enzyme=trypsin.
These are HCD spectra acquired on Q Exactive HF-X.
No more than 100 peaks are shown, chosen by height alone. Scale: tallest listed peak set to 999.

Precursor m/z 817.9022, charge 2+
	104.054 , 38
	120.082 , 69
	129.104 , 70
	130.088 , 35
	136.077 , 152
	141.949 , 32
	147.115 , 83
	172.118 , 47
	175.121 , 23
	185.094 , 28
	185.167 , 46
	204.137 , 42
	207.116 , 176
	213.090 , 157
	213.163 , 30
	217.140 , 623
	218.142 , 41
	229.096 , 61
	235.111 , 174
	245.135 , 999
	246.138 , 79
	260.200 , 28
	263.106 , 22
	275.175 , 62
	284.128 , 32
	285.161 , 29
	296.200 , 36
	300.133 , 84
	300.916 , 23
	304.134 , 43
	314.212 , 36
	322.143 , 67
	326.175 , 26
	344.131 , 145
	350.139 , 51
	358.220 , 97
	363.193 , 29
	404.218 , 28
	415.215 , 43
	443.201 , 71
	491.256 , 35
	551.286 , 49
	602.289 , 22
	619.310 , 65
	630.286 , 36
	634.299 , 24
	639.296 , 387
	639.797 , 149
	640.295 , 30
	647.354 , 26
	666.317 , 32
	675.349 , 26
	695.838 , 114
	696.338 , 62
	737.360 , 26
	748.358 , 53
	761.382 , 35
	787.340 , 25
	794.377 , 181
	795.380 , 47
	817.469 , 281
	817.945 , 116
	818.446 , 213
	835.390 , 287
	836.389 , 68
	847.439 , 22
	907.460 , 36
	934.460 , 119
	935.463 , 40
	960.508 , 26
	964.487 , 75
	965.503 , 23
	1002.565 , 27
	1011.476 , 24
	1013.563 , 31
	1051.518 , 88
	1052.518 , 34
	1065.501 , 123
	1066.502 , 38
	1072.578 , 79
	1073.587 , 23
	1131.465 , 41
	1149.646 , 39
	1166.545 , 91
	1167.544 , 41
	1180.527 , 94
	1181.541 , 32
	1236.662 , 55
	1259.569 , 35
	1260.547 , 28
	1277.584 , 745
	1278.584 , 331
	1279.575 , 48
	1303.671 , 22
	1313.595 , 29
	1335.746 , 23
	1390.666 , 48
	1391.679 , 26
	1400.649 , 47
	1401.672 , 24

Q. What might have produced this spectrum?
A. MIIPDMVSEQQTDK 0.99

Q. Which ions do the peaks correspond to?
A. imm M = 104.054 | y1-H2O = 129.104 | y1-NH3 = 130.088 | y1 = 147.115 | int. PD-CO = 185.094 | int. PD = 213.090 | a2 = 217.140 | a2 M+1 = 218.142 | b2 = 245.135 | b2 M+1 = 246.138 | int. IPD = 326.175 | int. PDM = 344.131 | b3 = 358.220 | y3 = 363.193 | int. PDMV = 443.201 | y4 = 491.256 | y5-NH3 = 602.289 | y5 = 619.310 | y11-H2O²⁺ = 630.286 | y11²⁺ = 639.296 | y11²⁺ M+1 = 639.797 | y11²⁺ M+2 = 640.295 | y12²⁺ = 695.838 | y12²⁺ M+1 = 696.338 | y6 = 748.358 | y7 = 835.390 | y7 M+1 = 836.389 | y8 = 934.460 | y8 M+1 = 935.463 | y9 = 1065.501 | y9 M+1 = 1066.502 | y10 = 1180.527 | y10 M+1 = 1181.541 | y11-H2O = 1259.569 | y11-NH3 = 1260.547 | y11 = 1277.584 | y11 M+1 = 1278.584 | y12 = 1390.666 | y12 M+1 = 1391.679
Apparently also in the isolation window: YASFDSGIGADFEAGK [z=2] - y2 = 204.137 | b2 = 235.111 | y3 = 275.175 | b3 = 322.143 | y4 = 404.218 | y5 = 551.286 | y6 = 666.317 | y7 = 737.360 | y8 = 794.377 | y9 = 907.460 | y10 = 964.487 | y11 = 1051.518 | y12 = 1166.545 | y14 = 1400.649